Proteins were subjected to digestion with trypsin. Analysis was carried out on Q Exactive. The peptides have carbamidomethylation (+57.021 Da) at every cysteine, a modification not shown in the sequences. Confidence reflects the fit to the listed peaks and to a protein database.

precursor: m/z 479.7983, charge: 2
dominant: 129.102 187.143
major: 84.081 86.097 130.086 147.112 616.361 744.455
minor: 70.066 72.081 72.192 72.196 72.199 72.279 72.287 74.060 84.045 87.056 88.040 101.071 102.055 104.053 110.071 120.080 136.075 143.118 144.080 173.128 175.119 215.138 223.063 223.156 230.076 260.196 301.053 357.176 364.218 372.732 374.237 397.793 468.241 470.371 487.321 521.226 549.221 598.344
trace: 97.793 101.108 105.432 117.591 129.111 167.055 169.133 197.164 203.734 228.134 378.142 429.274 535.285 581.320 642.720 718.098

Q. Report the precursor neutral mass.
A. The neutral mass is 957.582 Da, from (m/z − 1.00728) × 2.

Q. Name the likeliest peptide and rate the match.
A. TLKELNLK 0.99

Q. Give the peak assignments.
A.
147.112	y1 +K
260.196	y2 +L
374.237	y3 +N
487.321	y4 +L
616.361	y5 +E
744.455	y6 +K
372.732	y6 2+
429.274	y7 2+ +L
215.138	b2 +TL
129.102	y1-H2O
130.086	y1-NH3
364.218	y6-NH3 2+
74.060	a1
187.143	a2
228.134	internal LN
357.176	internal ELN
84.045	immonium E-H2O
84.081	immonium K-NH3
86.097	immonium L/I
87.056	immonium N
101.108	immonium K
102.055	immonium E

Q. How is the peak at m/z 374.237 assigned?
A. That peak, m/z 374.237, is y3: the last 3 residues (NLK), charge 1+.

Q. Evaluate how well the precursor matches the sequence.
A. The m/z should be 479.8002 in theory, so the error is -4.0 ppm.

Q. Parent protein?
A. Uncharacterized protein (NITMOv2_0954, A0A0K2G8V4), residues 55 to 62.